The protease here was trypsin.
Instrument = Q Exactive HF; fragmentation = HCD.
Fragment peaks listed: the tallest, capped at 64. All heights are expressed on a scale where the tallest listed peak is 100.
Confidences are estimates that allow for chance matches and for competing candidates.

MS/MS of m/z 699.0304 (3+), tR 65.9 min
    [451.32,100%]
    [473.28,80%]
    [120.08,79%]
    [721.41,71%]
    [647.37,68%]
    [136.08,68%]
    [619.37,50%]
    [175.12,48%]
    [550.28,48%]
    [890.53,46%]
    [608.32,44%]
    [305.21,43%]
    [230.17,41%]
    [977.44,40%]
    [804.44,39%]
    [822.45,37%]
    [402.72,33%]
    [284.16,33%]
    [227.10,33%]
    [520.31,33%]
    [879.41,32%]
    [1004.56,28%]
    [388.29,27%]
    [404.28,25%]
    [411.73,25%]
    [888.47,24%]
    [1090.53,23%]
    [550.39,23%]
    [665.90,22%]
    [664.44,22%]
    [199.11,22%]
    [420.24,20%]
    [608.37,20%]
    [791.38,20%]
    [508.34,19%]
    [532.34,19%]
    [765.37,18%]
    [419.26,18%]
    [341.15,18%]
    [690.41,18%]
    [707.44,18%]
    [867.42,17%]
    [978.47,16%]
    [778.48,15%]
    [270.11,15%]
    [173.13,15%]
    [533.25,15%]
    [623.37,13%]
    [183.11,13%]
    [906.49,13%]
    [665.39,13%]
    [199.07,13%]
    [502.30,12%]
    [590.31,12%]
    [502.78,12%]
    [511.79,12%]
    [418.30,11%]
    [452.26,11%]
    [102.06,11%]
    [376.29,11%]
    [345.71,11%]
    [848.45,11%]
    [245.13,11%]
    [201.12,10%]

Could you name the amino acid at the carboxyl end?
It is arginine (R).

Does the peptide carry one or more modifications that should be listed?
Yes. Mods: a TMTpro tag on the N-terminus.

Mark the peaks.
175.12 -> y_1 +R | 791.38 -> y_7 | 977.44 -> y_9 +GE | 1090.53 -> y_10 +I | 520.31 -> b_3 +(+304.21)-GAS | 619.37 -> b_4 +V | 690.41 -> b_5 +A | 906.49 -> b_7 +DT | 502.30 -> b_3-H2O | 888.47 -> b_7-H2O | 102.06 -> immonium E | 305.21 -> intact tag

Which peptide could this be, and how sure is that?
(+304.21)-GASVADTVIGEGNTSAWR
Certainty: 0.99

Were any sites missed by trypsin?
None present.

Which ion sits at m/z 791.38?
The signal at m/z 791.38 is annotated y_7: the last 7 residues (GNTSAWR), charge 1+.

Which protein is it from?
Protein transport protein SEC23 E (SEC23E, Q9LUG1), residues 432 to 449; number of other genes with the same peptide: 3.

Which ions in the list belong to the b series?
b3, b4, b5 and b7.